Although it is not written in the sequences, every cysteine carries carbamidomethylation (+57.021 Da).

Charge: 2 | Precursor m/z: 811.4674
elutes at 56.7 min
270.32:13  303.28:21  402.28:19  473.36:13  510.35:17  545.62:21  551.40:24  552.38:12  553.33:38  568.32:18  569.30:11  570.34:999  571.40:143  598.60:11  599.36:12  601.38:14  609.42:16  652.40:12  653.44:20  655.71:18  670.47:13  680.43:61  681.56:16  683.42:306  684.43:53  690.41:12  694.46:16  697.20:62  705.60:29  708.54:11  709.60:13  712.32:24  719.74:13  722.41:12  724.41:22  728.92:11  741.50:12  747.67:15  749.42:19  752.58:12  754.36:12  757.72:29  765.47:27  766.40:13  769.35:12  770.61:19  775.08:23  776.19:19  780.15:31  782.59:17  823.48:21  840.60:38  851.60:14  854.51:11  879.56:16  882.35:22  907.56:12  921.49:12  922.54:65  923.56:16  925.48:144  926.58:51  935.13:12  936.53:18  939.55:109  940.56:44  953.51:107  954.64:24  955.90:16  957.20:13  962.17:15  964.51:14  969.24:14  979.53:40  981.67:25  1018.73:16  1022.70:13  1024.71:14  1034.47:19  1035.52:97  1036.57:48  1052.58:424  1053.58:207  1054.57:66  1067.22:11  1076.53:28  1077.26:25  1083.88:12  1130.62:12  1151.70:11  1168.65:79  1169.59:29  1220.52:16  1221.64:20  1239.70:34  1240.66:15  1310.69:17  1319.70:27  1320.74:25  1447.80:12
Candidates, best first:
* LVVAANELEIPAVQR | 0.99
Molecular formula: C72H124N20O22
Calculated mass: 1620.9199 Da
Precursor mass error: +0.2 ppm
Share of listed intensity explained: 68%
Backbone bonds with an ion: 7 of 14
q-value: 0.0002
From protein: L-2-hydroxyglutarate dehydrogenase, mitochondrial (TCDM_03536, V5DK53)
Taxon: Trypanosoma cruzi
Measured neutral mass: 1620.920 Da
Peak identities: 303.28: y2; 551.40: b6-NH3; 553.33: y5-NH3; 570.34: y5; 571.40: y5 isotope; 680.43: b7-NH3; 681.56: b7-NH3 isotope; 683.42: y6; 684.43: y6 isotope; 705.60: y13++; 922.54: b9-NH3; 923.56: b9-NH3 isotope; 925.48: y8; 926.58: y8 isotope; 939.55: b9; 940.56: b9 isotope; 1035.52: b10-NH3; 1052.58: b10; 1053.58: b10 isotope; 1168.65: y10; 1169.59: y10 isotope; 1221.64: y11-H2O; 1239.70: y11; 1240.66: y11 isotope; 1319.70: b13; 1320.74: b13 isotope

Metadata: The material is from Trypanosoma cruzi Dm28c. Conditions of this sample: strain: Dm28c; genotype: wild type. Proteins were digested with trypsin. The mass spectrometer used for acquisition was LTQ Orbitrap XL ETD. Low-resolution MS/MS; allow 0.5 m/z on fragment masses.